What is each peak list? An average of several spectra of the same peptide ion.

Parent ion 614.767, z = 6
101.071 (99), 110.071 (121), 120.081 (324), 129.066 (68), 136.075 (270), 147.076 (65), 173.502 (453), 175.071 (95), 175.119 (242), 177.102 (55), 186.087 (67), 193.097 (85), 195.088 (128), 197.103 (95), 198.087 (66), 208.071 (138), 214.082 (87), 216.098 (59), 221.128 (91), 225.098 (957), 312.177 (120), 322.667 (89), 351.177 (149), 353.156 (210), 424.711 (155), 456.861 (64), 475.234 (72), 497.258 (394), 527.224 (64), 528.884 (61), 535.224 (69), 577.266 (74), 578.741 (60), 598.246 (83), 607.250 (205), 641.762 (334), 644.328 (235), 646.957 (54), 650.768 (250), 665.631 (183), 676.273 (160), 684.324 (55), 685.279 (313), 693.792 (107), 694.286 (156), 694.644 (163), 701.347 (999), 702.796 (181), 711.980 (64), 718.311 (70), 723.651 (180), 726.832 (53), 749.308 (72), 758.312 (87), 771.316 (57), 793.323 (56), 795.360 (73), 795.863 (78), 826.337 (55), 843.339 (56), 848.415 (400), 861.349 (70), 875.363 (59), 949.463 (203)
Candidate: SHQSSYGQHGSGSSQSSGYGQHGSSSGQTFGFGQHR
Assignment confidence: confident
Modifications: none; Elemental formula: C151H215N53O57; Calculated mass: 3682.5554 Da; Bond coverage: 21 of 35; Organism: Homo sapiens; Residues the ladder does not order: S1-H2, Y6-Q8, H9-G10, G18-Q21, G23-Q28, G33-Q34
Annotation: imm(Q) (101.071), imm(H) (110.071), imm(F) (120.081), imm(Y) (136.075), int. SS-CO (147.076), int. SS (175.071), y1 (175.119), int. GQ (186.087), int. HG (195.088), a2 (197.103), int. QS-H2O (198.087), int. QS (216.098), b2 (225.098), y2 (312.177), y5^2+ (322.667), y6^2+ (351.177), b3 (353.156), y7^2+ (424.711), y8^2+ (475.234), y4 (497.258), b5 (527.224), b10^2+ (535.224), b11^2+ (578.741), b12-H2O^2+ (598.246), b12^2+ (607.250), b13-H2O^2+ (641.762), y5 (644.328), b13^2+ (650.768), y19^3+ (665.631), y6-NH3 (684.324), b14-H2O^2+ (685.279), b14^2+ (694.286), y20^3+ (694.644), y6 (701.347), y21^3+ (723.651), y14^2+ (726.832), b15-H2O^2+ (749.308), b15^2+ (758.312), b16-NH3^2+ (793.323), y15^2+ (795.360), y15^2+ 13C (795.863), y7 (848.415), b8 (875.363), y8 (949.463)

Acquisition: The origin of the sample is Homo sapiens. Ions fragmented via HCD.